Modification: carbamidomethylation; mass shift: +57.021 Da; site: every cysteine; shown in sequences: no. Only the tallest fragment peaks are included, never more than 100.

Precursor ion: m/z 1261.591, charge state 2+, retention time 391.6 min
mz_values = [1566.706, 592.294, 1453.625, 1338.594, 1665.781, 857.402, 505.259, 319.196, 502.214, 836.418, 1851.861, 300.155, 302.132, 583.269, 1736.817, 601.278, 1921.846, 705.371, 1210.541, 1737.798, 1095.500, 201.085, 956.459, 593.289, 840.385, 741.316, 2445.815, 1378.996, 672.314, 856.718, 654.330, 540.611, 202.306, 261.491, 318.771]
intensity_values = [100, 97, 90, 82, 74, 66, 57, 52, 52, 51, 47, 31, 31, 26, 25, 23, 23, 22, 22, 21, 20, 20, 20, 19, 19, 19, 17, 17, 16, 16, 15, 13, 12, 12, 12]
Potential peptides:
1. AEVSDVANAVLDGADCVMLSGETAK (almost certain, 99%)
Chemical formula: C103H172N28O41S2; Calculated monoisotopic mass: 2521.1676 Da; Cleavages seen: 17 of 24; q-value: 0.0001; Protein match: Pyruvate kinase (TRIADDRAFT_35480, B3RNS0); Protein positions: 299-323; Observed mass: 2521.167 Da; Order not fixed by the main ion series: A1-E2, S4-D5, G13-A14, C16-V17, G21-E22, T23-K25
Assigned peaks:
b2 201.09
b3 300.16
internal VSD 302.13
y3 319.20
b5 502.21
y5 505.26
b6-18 583.27
y6 592.29
b6 601.28
b7 672.31
y7 705.37
y8 836.42
b9-17 840.39
b9 857.40
b10 956.46
y10 1095.50
y11 1210.54
y13 1338.59
y14 1453.63
y15 1566.71
y16 1665.78
y17 1736.82

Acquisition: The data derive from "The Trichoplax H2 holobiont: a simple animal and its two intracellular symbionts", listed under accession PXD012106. The sample comes from Trichoplax sp. H2. Protease used: trypsin. Setup: Q Exactive, HCD.